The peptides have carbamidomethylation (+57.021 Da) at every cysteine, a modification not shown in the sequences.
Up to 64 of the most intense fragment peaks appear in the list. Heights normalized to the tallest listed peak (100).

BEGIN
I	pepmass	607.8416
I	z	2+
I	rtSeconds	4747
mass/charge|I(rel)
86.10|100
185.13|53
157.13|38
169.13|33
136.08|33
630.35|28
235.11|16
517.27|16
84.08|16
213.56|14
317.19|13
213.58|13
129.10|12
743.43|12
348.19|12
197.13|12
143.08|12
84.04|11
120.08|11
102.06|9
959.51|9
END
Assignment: LAASEILAEARA
Reliability: 99%
Mods: none; Calculated mass: 1213.6667 Da; Precursor error: +1.6 ppm; Bonds covered: 6 of 11; Precursor neutral mass: 1213.669 Da; Order not shown by the fragments: L1-A2, S4-E5, A8-E9, A10-A12
Annotated peaks: 317.19 is y3 +ARA, 517.27 is y5 +AE, 630.35 is y6 +L, 743.43 is y7 +I, 959.51 is y9 +SE, 185.13 is b2 +LA, 157.13 is a2, 143.08 is int AA, 84.04 is immonium E-H2O, 86.10 is immonium L/I, 102.06 is immonium E

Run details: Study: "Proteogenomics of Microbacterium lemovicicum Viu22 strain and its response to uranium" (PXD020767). Sample organism: Microbacterium sp. LEw-1055. Conditions of this sample: strain: Viu22. Protease for the digest: trypsin. Recorded on Q Exactive HF.